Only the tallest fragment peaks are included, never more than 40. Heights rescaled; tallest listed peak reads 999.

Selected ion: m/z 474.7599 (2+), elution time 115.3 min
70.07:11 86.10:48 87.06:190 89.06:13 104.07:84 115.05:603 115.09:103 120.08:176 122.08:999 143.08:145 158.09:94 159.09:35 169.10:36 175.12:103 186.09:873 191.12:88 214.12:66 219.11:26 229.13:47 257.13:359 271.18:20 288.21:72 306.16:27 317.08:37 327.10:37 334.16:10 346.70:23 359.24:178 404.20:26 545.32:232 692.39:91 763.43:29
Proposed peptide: (carb)-AAAFWALR
Reliability: probable, 90%
Mods: carbamylation on the N-terminus; Calculated mass: 947.4977 Da; Precursor error: +7.9 ppm; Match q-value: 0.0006; From protein: Hemelipoglycoprotein, putative (IscW_ISCW021709, B7Q406); Species: Ixodes scapularis; Neutral mass: 947.505 Da
Interpreted peaks:
mz,ion
86.10,imm(L/I)
87.06,a1
115.05,b1
115.09,internal-AA-CO
120.08,imm(F)
143.08,internal-AA
158.09,a2
159.09,imm(W)
175.12,y1
186.09,b2
191.12,internal-AF-CO
219.11,internal-AF
229.13,a3
257.13,b3
271.18,y2-NH3
288.21,y2
306.16,internal-FW-CO
334.16,internal-FW
346.70,y5^2
359.24,y3
404.20,b4
545.32,y4
692.39,y5
763.43,y6

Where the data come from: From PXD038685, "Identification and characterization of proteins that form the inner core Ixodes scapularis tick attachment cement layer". Species listed for the study: Ixodes scapularis and Oryctolagus cuniculus. Sample conditions: extract: urea protein extract, trypsin digest. Enzymatic digestion was performed using trypsin. Measured on Q Exactive HF.